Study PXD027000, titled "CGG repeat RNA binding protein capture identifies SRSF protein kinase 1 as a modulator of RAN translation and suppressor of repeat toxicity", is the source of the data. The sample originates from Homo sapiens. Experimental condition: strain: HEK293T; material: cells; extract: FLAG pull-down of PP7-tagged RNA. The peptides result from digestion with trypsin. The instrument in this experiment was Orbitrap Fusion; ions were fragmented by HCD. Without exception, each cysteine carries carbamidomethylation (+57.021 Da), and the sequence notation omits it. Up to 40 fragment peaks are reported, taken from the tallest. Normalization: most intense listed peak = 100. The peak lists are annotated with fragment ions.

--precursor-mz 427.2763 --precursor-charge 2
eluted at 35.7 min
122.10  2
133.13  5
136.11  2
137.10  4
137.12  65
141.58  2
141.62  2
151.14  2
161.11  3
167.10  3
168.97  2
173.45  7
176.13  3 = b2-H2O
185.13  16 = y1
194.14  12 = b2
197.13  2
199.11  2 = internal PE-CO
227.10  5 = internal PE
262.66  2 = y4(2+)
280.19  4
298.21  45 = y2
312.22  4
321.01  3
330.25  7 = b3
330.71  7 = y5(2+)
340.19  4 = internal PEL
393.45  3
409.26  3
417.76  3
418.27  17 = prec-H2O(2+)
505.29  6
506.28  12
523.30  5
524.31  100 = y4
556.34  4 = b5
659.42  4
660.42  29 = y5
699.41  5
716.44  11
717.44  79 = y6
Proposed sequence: K[Label:13C(6)15N(2)]GK[Label:13C(6)15N(2)]PELR[Label:13C(6)15N(4)] (0.99)
Modifications: a heavy SILAC label on K1, a heavy SILAC label on K3 and a heavy SILAC label on R7; Chemical formula: C18[13C]18H66N4[15N]8O10; Mass error: -1.3 ppm; Share of listed intensity explained: 67%; Cleavages seen: 5 of 6; Source protein: Large ribosomal subunit protein uL14 (RPL23, P62829); Residues: 67-73; Measured neutral mass: 852.538 Da